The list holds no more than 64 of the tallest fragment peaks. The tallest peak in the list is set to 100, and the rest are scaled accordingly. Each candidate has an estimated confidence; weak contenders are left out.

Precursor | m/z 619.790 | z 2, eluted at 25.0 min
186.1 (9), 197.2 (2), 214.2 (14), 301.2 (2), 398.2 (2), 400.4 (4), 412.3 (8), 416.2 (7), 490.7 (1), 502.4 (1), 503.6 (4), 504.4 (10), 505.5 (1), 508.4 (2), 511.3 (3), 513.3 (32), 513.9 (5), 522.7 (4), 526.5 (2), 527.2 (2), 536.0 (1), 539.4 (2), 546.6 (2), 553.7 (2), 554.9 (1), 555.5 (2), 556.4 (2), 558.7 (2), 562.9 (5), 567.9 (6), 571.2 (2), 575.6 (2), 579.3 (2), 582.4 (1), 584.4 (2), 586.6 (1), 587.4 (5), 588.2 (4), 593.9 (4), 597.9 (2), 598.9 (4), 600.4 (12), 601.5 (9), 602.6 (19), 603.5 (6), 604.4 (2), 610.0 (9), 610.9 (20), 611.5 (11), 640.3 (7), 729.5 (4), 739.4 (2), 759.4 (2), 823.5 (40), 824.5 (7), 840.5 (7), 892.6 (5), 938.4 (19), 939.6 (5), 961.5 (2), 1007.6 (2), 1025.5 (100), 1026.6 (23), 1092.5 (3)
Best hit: NVSDPAM[Oxidation]M[Oxidation]TLK
Confidence in the match: 0.99
Formula: C50H87N13O19S2 | Calculated monoisotopic mass: 1237.5683 Da | Bond coverage: 6 of 10 | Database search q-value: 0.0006 | Measured neutral mass: 1237.565 Da | Stretches of unproven order: A6-L10
Identified fragments: y7 823.5, y7 2+ 412.3, y8 938.4, y9 1025.5, y10 2+ 562.9, b2 214.2, b3 301.2, b4 416.2, b5 513.3, b10 1092.5, y9-H2O 2+ 504.4, b2-NH3 197.2, a2 186.1, precursor-H2O 2+ 610.9, y7 13C 824.5, y8 13C 939.6, y9 13C 1026.6

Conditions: Sample: Magallana gigas. Sample conditions: material: gill mitochondria. Digestion was done with trypsin. Frag. method: CID. Fragment masses are of low resolution, good to about 0.5 m/z.